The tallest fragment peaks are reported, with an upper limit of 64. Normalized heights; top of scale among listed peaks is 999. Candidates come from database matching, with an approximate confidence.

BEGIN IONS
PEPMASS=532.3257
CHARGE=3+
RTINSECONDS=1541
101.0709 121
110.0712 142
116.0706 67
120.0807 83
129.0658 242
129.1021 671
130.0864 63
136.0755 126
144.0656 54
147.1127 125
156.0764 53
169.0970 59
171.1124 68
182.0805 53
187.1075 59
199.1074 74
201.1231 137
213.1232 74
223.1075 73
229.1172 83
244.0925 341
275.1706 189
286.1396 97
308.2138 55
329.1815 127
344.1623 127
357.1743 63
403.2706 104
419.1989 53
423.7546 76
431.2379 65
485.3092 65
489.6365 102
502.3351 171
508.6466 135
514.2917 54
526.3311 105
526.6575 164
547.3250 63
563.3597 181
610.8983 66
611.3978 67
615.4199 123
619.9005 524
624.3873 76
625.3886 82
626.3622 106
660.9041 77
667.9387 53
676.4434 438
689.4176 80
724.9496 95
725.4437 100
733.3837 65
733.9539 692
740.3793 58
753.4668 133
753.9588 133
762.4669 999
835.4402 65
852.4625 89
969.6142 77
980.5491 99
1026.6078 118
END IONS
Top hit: AGDLLRPEKIVKGAK - 99%
PTMs: none
Formula: C71H127N21O20
Precursor error: -0.8 ppm
Matched intensity: 79%
Cleavages seen: 13 of 14
Protein: Uncharacterized protein LOC108252177 (LOC108252177, A0A3Q0IUW8)
Taxon: Diaphorina citri
Residues whose order the peaks leave open: P7-E8
Assigned peaks:
a2 101.0709
b2 129.0658
y1-H2O 129.1021
y1-NH3 130.0864
y1 147.1127
y2-NH3 201.1231
DL internal 229.1172
b3 244.0925
y3 275.1706
GDL internal 286.1396
y6²⁺ 308.2138
a4 329.1815
b4 357.1743
y4 403.2706
y9²⁺ 485.3092
y13³⁺ 489.6365
y5 502.3351
y14³⁺ 508.6466
prec-NH3³⁺ 526.6575
b10²⁺ 547.3250
y10²⁺ 563.3597
y11-H2O²⁺ 610.8983
y11-H2O²⁺ 13C 611.3978
y6 615.4199
y11²⁺ 619.9005
b6 626.3622
b12²⁺ 660.9041
y12²⁺ 676.4434
b13²⁺ 689.4176
y13-H2O²⁺ 724.9496
y13-NH3²⁺ 725.4437
y13²⁺ 733.9539
y14-H2O²⁺ 753.4668
y14-NH3²⁺ 753.9588
y14²⁺ 762.4669
b8-NH3 835.4402
b8 852.4625
y9 969.6142
b9 980.5491

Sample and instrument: Origin (species): Diaphorina citri. Undigested sample; no protease applied. Run on Orbitrap Fusion Lumos.